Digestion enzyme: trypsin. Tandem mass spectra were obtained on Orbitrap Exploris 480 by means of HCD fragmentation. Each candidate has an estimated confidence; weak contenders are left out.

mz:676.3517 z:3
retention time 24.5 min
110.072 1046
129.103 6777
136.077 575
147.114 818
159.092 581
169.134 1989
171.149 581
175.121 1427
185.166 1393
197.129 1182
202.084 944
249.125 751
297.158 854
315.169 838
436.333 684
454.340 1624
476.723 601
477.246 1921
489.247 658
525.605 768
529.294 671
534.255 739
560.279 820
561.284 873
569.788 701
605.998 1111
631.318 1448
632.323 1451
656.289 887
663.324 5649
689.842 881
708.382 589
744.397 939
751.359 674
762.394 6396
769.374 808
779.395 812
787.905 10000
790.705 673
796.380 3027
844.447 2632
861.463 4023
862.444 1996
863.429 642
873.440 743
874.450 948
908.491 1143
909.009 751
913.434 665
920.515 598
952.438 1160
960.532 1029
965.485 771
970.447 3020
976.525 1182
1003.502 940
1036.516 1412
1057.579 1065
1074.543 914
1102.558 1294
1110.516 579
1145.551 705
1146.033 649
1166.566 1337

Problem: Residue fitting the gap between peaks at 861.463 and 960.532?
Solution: Spacing 99.069 -> valine (V), residue mass 99.068.

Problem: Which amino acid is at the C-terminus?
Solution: Arginine (R).

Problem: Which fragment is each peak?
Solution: 175.121 = y1 | 477.246 = y4 | 663.324 = y5 | 762.394 = y6 | 861.463 = y7 | 960.532 = y8 | 1057.579 = y9 | 529.294 = y9²⁺ | 656.289 = b7 | 769.374 = b8 | 913.434 = b10 | 970.447 = b11 | 534.255 = b12²⁺ | 1166.566 = b13 | 844.447 = y7-NH3 | 751.359 = b8-H2O | 952.438 = b11-H2O | 476.723 = b11-H2O²⁺ | 202.084 = internal-GSG | 315.169 = internal-LGSG | 110.072 = Imm-H | 159.092 = Imm-W

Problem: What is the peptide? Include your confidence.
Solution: GAMHGTTLGSGPVVVWNSTR - 0.90